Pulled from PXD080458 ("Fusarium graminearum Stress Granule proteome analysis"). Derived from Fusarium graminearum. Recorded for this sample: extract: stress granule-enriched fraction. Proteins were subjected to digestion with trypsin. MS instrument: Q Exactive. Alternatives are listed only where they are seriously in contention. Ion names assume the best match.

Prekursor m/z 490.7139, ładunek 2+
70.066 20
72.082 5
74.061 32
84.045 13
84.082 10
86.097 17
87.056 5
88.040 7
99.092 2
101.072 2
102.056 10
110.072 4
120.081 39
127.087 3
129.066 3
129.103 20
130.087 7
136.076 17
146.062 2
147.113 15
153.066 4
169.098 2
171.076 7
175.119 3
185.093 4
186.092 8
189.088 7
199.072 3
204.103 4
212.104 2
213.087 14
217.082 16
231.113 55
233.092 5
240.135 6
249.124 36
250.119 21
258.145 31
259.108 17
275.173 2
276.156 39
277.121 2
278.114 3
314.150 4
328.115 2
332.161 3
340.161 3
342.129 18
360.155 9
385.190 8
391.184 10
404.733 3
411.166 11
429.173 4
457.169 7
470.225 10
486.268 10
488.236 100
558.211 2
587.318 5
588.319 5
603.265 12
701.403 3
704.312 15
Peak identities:
ion	m/z
y(4)	488.236
imm(F)	120.081
y(2)	276.156
a(2)	249.124
imm(T)	74.061
y(2)-H2O	258.145
y(1)-H2O	129.103
imm(P)	70.066
int(PDE)	342.129
b(2)-H2O	259.108
int(TD)	217.082
y(6)	704.312
y(1)	147.113
int(DP)	213.087
imm(E-H2O)	84.045
y(5)	603.265
imm(K-NH3)	84.082
y(4)-H2O	470.225
a(1)	102.056
y(3)	391.184
b(3)-H2O	360.155
y(1)-NH3	130.087
imm(D)	88.040
int(TD-CO)	189.088
int(DP-CO)	185.093
int(TD-H2O)	199.072
b(2)	277.121
int(DPD)	328.115
Candidate peptides: {"EFTDPDEK": "99%"}
Share of listed intensity explained: 68%
From protein: CORD and CS domain-containing protein (FUG_LOCUS257655, A0A2H3GCF7)
Residues: 13-20
Precursor neutral mass: 979.413 Da